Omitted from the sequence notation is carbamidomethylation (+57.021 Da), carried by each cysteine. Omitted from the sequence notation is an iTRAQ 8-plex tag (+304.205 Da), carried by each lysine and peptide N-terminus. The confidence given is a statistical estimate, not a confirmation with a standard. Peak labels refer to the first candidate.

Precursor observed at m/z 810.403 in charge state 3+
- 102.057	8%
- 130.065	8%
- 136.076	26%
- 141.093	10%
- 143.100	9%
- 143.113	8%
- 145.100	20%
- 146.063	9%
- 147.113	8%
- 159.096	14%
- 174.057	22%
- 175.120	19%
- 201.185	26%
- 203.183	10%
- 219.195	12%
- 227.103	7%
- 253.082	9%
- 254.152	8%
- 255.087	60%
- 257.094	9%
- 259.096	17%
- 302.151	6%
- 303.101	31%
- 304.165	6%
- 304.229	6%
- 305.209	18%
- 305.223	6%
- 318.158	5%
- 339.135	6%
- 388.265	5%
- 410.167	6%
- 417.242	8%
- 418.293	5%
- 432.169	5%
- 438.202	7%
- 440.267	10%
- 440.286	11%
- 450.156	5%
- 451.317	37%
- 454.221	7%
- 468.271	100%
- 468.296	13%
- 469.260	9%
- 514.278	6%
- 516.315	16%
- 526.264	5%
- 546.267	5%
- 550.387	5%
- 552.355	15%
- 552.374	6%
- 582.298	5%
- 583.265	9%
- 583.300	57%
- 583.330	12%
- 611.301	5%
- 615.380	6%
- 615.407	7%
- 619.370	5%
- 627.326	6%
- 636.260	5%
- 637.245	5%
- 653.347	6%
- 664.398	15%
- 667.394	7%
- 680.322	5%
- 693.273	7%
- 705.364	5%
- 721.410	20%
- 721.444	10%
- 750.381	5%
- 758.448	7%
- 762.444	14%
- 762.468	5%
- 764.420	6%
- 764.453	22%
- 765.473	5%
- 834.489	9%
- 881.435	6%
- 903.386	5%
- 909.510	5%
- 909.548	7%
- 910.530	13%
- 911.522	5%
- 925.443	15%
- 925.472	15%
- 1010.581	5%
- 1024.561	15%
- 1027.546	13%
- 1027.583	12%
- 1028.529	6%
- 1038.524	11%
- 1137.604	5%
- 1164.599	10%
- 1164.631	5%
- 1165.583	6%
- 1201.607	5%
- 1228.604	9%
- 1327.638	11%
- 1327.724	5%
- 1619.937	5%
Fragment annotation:
* 468.271 = b1+
* 583.300 = b2+
* 136.076 = imm. Y
* 175.120 = y1+
* 305.209 = cleaved tag
* 516.315 = y4+
* 925.443 = b6+
* 1024.561 = y8+
* 762.444 = y6+
* 1038.524 = b7+
* 440.286 = a1+
* 1164.599 = y10-CH4SO+
* 1228.604 = y10+
* 417.242 = y3+
* 410.167 = internal-DFF
* 304.165 = y2+
* 615.380 = y5+
* 1201.607 = b8+
* 909.510 = y7+
Hits: {"YDPSTGIYGM(ox)DFFVVLER": 0.99}
PTMs: oxidation on M10 | Calculated monoisotopic mass: 2428.1928 Da | Explained intensity: 31% | Cleavages seen: 13 of 17 | Measured neutral mass: 2428.187 Da

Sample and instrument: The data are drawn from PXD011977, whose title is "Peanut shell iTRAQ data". The sample analysed here came from Arachis hypogaea. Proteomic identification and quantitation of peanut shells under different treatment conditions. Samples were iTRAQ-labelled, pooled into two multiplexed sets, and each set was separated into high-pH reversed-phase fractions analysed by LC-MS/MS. Sample conditions: run type: fraction series; material: shell; extract: high-pH reversed-phase peptide fraction; itraq channels: mixed treatment conditions. enzyme=trypsin. The peptides were measured on TripleTOF 5600.